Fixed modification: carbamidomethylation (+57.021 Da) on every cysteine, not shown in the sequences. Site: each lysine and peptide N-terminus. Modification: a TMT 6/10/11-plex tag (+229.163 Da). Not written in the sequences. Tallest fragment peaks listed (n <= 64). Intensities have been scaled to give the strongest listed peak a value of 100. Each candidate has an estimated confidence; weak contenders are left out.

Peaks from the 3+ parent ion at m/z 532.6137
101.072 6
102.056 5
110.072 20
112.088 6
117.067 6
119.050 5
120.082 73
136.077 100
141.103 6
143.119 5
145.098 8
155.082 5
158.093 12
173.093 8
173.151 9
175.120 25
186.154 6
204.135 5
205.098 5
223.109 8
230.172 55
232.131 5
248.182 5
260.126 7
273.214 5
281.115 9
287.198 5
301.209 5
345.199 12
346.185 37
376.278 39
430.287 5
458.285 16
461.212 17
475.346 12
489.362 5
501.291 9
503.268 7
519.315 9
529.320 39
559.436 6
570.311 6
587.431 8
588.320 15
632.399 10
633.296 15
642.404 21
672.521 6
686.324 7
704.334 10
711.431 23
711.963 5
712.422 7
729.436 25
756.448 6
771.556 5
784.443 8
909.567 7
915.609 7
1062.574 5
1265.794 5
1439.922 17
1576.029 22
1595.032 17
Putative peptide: DIALSYATAN(+0.98)GGGR, 0.99
Modified residues: deamidation on N10
Explained intensity: 50%
Bonds covered: 10 of 13
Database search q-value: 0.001
Observed mass: 1594.819 Da
Ion assignments: 136.077 (Y immonium); 230.172 (whole tag); 529.320 (b3); 346.185 (y4); 175.120 (y1); 729.436 (b5); 711.431 (b5-H2O); 642.404 (b4); 461.212 (y5); 458.285 (b2); 633.296 (y7); 345.199 (b1); 158.093 (y1-NH3); 704.334 (y8); 173.093 (internal AT); 145.098 (internal AT-CO); 686.324 (y8-H2O); 112.088 (R-NH3 immonium); 430.287 (a2); 155.082 (internal AT-H2O)

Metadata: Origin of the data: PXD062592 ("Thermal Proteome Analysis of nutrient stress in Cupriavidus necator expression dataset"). Organism(s): Cupriavidus necator H16. Proteins were proteolysed with trypsin. Source instrument: Q Exactive. These are deconvoluted peaks, so an ion of higher charge, the precursor included, can appear at its 1+ m/z.